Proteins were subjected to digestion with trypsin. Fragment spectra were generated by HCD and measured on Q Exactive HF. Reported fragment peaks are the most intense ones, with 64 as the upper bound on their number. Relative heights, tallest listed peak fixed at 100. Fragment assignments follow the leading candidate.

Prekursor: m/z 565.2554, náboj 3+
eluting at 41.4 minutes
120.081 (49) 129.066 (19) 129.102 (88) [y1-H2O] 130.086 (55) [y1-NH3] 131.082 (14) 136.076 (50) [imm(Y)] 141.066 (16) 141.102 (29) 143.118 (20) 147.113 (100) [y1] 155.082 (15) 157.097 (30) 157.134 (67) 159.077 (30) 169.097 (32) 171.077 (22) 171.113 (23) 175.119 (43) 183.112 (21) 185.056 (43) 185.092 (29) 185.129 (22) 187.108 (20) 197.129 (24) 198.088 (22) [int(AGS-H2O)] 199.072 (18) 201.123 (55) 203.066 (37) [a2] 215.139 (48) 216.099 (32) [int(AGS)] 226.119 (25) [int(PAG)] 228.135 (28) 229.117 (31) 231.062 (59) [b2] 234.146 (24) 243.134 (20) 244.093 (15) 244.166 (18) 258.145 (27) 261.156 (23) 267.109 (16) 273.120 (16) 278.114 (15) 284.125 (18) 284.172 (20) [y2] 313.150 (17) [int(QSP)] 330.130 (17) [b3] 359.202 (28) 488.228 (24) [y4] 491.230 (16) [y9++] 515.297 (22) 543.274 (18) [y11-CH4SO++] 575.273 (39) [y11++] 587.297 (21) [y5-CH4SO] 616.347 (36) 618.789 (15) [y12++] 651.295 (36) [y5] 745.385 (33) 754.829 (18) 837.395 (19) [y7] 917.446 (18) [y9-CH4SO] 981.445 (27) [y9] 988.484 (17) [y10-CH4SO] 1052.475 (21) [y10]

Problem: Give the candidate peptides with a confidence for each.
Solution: DDVQSPAGSSVYGM[+15.9949]HK (0.99)

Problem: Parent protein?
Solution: Pyrroline-5-carboxylate reductase (pycr-1, Q21544, Caenorhabditis elegans), residues 226 to 241.

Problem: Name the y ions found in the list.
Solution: y1, y2, y4, y5, y7, y9, y10, y11 and y12.

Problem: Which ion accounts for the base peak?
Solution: m/z 147.113, ion y1, the last residue (K), charge 1+.

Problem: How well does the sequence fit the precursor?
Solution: Since the calculated m/z is 565.2544, the error works out to +1.8 ppm.